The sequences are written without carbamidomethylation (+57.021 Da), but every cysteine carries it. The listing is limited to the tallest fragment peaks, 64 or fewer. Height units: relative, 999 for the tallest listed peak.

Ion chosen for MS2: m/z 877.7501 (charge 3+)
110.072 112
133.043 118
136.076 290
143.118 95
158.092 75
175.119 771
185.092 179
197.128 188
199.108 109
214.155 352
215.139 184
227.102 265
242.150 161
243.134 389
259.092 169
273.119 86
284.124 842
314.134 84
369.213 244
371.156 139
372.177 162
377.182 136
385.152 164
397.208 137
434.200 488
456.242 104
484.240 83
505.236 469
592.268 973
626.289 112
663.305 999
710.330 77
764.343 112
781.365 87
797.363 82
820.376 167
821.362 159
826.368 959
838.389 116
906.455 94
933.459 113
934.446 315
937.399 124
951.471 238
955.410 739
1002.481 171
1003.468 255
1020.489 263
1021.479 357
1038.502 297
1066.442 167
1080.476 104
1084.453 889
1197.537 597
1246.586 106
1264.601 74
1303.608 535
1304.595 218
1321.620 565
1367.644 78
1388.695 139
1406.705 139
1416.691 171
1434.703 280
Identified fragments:
175.119,y1 +R
377.182,y3 +SD
434.200,y4 +G
505.236,y5 +A
592.268,y6 +S
663.305,y7 +A
826.368,y8 +Y
955.410,y9 +E
1084.453,y10 +E
1197.537,y11 +L
1367.644,y13 +GI
797.363,y22³⁺
242.150,b2 +QL
781.365,b6
838.389,b7 +G
951.471,b8 +I
1038.502,b9 +S
1264.601,b11 +PE
1321.620,b12 +G
1434.703,b13 +I
1020.489,b18²⁺
158.092,y1-NH3
273.119,y2-NH3
937.399,y9-H2O
1066.442,y10-H2O
385.152,b3-NH3
764.343,b6-NH3
820.376,b7-H2O
821.362,b7-NH3
933.459,b8-H2O
934.446,b8-NH3
1021.479,b9-NH3
1246.586,b11-H2O
1303.608,b12-H2O
1304.595,b12-NH3
1416.691,b13-H2O
214.155,a2
1406.705,a13
185.092,internal-SP
199.108,internal-PE-CO
215.139,internal-IE-CO
227.102,internal-PE
243.134,internal-IE
259.092,internal-EE
284.124,internal-PEG
314.134,internal-SPE
371.156,internal-SPEG
372.177,internal-LEE
397.208,internal-PEGI
110.072,immonium H
133.043,immonium C(cam)
136.076,immonium Y
Leading candidate: QLCIEHGISPEGILEEYASAGSDR
Chance of being right: 99%
Elemental formula: C111H175N31O41S
Theoretical neutral mass: 2630.2282 Da
Explained intensity: 90%
Bond coverage: 17 of 23
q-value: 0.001
Precursor neutral mass: 2630.228 Da

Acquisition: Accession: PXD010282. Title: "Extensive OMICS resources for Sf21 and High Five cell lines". Species listed for the study: Spodoptera frugiperda and Trichoplusia ni. Recorded for this sample: strain: Sf21; material: cells; extract: tryptic peptides, high pH reversed-phase prefractionated; method: MaxQuant Andromeda peak list, HCD FTMS. Protein digestion was performed with trypsin. Where isotope peaks gave a fragment's charge, it was converted to its singly charged m/z.